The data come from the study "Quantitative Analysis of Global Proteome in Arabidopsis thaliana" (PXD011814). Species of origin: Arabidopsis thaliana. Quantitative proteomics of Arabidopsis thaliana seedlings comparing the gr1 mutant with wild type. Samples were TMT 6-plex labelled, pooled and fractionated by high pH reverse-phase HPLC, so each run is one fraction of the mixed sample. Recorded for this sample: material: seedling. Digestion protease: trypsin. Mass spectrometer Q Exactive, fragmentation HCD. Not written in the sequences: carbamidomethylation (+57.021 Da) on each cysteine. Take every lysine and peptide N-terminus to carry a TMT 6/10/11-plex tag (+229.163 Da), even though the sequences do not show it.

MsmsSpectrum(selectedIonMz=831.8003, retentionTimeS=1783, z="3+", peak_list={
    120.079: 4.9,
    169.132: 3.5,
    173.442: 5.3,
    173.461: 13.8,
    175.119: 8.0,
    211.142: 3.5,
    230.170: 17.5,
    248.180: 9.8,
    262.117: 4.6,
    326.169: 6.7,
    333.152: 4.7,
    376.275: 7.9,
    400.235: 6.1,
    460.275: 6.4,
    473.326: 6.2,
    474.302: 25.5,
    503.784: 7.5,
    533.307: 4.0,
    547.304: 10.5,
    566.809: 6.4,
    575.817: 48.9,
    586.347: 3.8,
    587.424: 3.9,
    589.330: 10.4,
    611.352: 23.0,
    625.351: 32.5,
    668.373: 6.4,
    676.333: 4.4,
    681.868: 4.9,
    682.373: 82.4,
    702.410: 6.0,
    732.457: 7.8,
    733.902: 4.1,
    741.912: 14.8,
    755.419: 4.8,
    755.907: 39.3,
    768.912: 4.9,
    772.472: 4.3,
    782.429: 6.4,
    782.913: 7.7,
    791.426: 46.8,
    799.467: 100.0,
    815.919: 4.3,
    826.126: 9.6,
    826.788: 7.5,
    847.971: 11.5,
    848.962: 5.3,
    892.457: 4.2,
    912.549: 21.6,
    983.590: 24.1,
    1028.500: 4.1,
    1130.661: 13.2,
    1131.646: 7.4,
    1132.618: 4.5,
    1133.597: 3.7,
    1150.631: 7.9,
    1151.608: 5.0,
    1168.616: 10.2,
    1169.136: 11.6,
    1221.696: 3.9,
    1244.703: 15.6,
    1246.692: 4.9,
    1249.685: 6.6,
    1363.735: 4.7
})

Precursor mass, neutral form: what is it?
That works out to 2492.379 Da: (m/z − 1.00728) × 3.

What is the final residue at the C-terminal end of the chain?
Arginine, symbol R.

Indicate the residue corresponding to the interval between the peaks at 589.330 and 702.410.
The distance between the peaks is 113.080, which fits the residue mass of leucine or isoleucine (L/I), 113.084.

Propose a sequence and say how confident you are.
KGSGMSSGVNFAIPIDTVVR [99%]

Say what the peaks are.
120.08: imm F
175.12: y1
211.14: internal IP
230.17: cleaved tag
262.12: internal NF
326.17: internal PID
400.24: y7^2
460.28: b5^2
474.30: y4
503.78: b6^2
547.30: b7^2
566.81: b8-H2O^2
575.82: b8^2
587.42: b1
589.33: y5
625.35: b9^2
682.37: b10^2
702.41: y6
755.91: b11^2
782.43: y7-NH3
782.91: b12-NH3^2
791.43: b12^2
799.47: y7
826.13: precursor-NH3^3
847.97: b13^2
912.55: y8
983.59: y9
1130.66: y10
1132.62: b8-H2O
1133.60: b8-NH3
1150.63: b8
1151.61: b19-NH3^2
1221.70: a9
1244.70: y11
1249.69: b9
1363.74: b10

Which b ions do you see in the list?
b1, b5, b6, b7, b8, b9, b10, b11, b12 and b13.

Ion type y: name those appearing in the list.
y1, y4, y5, y6, y7, y8, y9, y10 and y11.

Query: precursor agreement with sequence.
Taking 831.8015 as the calculated m/z, the error equals -1.4 ppm.